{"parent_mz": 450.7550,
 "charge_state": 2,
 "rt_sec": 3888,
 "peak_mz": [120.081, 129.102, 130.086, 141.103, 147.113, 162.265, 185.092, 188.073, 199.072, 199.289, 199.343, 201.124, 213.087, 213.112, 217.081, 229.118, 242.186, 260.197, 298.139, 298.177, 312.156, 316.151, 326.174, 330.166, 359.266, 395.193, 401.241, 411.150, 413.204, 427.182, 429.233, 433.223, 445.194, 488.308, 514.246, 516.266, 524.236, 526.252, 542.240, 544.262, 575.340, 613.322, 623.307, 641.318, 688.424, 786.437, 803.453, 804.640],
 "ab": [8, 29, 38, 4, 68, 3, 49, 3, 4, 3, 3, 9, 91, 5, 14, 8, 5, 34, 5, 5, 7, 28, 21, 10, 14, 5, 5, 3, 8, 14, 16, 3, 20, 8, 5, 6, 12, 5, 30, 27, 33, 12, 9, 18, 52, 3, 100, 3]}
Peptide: [-17.0265]-QTLSEVIK
Certainty: possible, 55%
Could also be: [-17.0265]-QTLSEIVK [unlikely, 20%]
Measured neutral mass: 899.495 Da
Assignments for the leading candidate: y1-H2O = 129.102; y1-NH3 = 130.086; y1 = 147.113; a2 = 185.092; int SE-H2O = 199.072; int LS = 201.124; b2 = 213.087; int SE = 217.081; int EV = 229.118; y2-H2O = 242.186; y2 = 260.197; int SEV-H2O = 298.139; a3 = 298.177; int LSE-H2O = 312.156; int SEV = 316.151; b3 = 326.174; int LSE = 330.166; y3 = 359.266; b4-H2O = 395.193; b4 = 413.204; int LSEV = 429.233; y4 = 488.308; b5-H2O = 524.236; b5 = 542.240; y5 = 575.340; a6 = 613.322; b6-H2O = 623.307; b6 = 641.318; y6 = 688.424

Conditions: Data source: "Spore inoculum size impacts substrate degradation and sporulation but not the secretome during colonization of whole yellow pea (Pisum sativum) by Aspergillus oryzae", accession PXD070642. Species listed for the study: Lathyrus oleraceus and Aspergillus oryzae RIB40. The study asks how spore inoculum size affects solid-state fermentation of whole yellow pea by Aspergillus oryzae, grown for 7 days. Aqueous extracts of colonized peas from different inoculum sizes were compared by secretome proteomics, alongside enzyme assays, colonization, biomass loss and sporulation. Aqueous extracts of colonized peas; SDC lysis, TCEP/CAA reduction-alkylation, Lys-C/trypsin digestion, C18 cleanup; nanoLC C18 85 min gradient, Orbitrap Exploris 480 DDA HCD, technical triplicates. Conditions of this sample: material: aqueous extract of colonized pea; time: 7 days; medium: whole yellow pea (solid-state fermentation). Protease used: trypsin. Source instrument: Orbitrap Exploris 480.